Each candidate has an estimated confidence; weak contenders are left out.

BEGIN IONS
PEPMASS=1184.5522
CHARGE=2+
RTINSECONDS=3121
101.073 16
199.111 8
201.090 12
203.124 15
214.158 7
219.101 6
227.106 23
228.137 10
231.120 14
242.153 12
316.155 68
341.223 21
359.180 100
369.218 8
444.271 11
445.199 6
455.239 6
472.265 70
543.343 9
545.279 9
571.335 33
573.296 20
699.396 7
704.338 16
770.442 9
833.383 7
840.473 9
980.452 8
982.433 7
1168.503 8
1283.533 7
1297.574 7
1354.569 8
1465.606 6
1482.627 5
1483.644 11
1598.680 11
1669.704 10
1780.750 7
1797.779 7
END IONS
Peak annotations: 101.073 = immonium Q, 199.111 = internal-EP-CO, 201.090 = y2-H2O, 203.124 = a2, 214.158 = internal-QL-CO, 219.101 = y2, 227.106 = internal-EP, 228.137 = internal-VQ, 231.120 = b2, 242.153 = internal-QL, 316.155 = y3, 341.223 = internal-VQL, 359.180 = b3, 444.271 = a4, 445.199 = y4, 455.239 = b4-NH3, 472.265 = b4, 543.343 = a5, 571.335 = b5, 573.296 = y5, 699.396 = b6, 704.338 = y6, 833.383 = y7, 980.452 = y8, 1297.574 = y11, 1483.644 = y13, 1598.680 = y14, 1669.704 = y15, 1780.750 = y16-NH3, 1797.779 = y16
Candidates, best first:
- MVQLVQADGETTDFEMKEPEA: 99%
Chemical formula: C100H158N24O38S2; Mass error: +12.2 ppm; Intensity explained: 88%; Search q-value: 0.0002; Source protein: Exodeoxyribonuclease 7 small subunit (xseB, A0A1D2LNW5); Location: 58-78; Precursor neutral mass: 2367.090 Da

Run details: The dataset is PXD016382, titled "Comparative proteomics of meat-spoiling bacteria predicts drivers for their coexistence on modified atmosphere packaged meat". Experimental condition: material: bacterial cells; medium: meat simulation medium; time: exponential growth phase. The digestion used trypsin. The fragmentation method was HCD, and the measurements were made on Q Exactive HF-X.